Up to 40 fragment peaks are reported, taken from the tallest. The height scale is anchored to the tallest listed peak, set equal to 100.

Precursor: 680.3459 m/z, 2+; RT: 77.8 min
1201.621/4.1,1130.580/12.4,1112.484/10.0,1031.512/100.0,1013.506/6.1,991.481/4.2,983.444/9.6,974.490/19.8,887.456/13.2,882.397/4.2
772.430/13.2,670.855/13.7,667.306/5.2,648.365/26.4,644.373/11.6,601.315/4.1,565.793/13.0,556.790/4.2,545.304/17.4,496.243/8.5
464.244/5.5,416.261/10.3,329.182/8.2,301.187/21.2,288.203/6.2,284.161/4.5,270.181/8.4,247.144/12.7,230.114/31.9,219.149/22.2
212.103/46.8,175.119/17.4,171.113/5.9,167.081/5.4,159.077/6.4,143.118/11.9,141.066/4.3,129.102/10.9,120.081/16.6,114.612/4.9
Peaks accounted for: 175.119 = y_1; 288.203 = y_2; 416.261 = y_3; 545.304 = y_4; 644.373 = y_5; 772.430 = y_6; 887.456 = y_7; 974.490 = y_8; 1031.512 = y_9; 1130.580 = y_10; 565.793 = y_10(2+); 1201.621 = y_11; 601.315 = y_11(2+); 159.077 = b_2; 230.114 = b_3; 329.182 = b_4; 1013.506 = y_9-H2O; 556.790 = y_10-H2O(2+); 141.066 = b_2-H2O; 212.103 = b_3-H2O; 301.187 = a_4; 143.118 = int AV-CO; 171.113 = int AV
First choice: ASAVGSDQVEQLR, high, 99%
Modifications: none; Chemical formula: C55H94N18O22; Intensity explained: 69%; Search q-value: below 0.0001; Neutral mass: 1358.677 Da; Order taken from the database: A1-S2

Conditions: Species: Drosophila melanogaster. Sample conditions: strain: S2R+; material: cells; genotype: control knockdown (lacZ dsRNA). Proteins were cut into peptides with trypsin. Peptides were fragmented with HCD and the spectra were recorded on Q Exactive Plus.